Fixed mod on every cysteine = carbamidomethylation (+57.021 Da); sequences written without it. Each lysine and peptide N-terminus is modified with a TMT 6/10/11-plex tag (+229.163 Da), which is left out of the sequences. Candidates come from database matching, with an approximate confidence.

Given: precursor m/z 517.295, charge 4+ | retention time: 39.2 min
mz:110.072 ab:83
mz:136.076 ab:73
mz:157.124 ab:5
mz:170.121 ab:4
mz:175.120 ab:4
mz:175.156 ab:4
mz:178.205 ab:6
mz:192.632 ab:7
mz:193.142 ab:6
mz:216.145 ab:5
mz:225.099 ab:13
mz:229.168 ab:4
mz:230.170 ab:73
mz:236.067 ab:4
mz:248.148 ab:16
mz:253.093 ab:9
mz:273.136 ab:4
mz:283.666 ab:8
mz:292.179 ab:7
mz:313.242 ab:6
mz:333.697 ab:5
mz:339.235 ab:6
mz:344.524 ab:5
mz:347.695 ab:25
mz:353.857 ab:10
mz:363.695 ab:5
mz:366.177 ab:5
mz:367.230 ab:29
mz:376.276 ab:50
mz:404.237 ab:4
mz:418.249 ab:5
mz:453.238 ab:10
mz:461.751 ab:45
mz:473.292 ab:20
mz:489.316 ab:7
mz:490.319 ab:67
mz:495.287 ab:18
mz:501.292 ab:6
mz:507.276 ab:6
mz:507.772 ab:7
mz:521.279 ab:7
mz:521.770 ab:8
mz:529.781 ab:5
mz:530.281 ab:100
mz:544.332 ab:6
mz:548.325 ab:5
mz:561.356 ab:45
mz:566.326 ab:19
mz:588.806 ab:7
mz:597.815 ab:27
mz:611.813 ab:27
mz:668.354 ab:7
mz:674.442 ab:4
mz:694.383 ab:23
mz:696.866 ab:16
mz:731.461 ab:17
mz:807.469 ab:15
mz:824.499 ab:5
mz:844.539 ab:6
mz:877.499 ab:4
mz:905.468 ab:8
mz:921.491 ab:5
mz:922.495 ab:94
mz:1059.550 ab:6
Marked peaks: 376.276 y1+ | 490.319 y2+ | 561.356 y3+ | 674.442 y4+ | 731.461 y5+ | 844.539 y6+ | 367.230 b1+ | 495.287 b2+ | 248.148 b2++ | 566.326 b3+ | 283.666 b3++ | 694.383 b4+ | 347.695 b4++ | 807.469 b5+ | 404.237 b5++ | 922.495 b6+ | 461.751 b6++ | 1059.550 b7+ | 530.281 b7++ | 353.857 b7+++ | 611.813 b8++ | 668.354 b9++ | 696.866 b10++ | 473.292 y2-NH3+ | 544.332 y3-NH3+ | 905.468 b6-NH3+ | 453.238 b6-NH3++ | 521.279 b7-H2O++ | 521.770 b7-NH3++ | 339.235 a1+ | 225.099 int(DH-CO) | 253.093 int(DH) | 366.177 int(IDH) | 110.072 H immonium | 136.076 Y immonium | 230.170 cleaved tag
ID: HQAQIDHYLGLANK
Posterior probability: 99%
Other possibilities: nothing close
Monoisotopic mass: 2065.1475 Da
Cleavages seen: 13 of 13
Protein match: Reticulon-4 (Rtn4, Q99P72)
Organism: Mus musculus

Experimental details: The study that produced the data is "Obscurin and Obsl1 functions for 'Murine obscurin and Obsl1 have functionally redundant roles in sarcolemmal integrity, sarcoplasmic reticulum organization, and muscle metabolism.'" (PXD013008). Source species: Mus musculus. Experimental condition: run type: fraction series; material: soleus muscle. enzyme=trypsin. Mass spectrometer LTQ Orbitrap Elite, fragmentation HCD.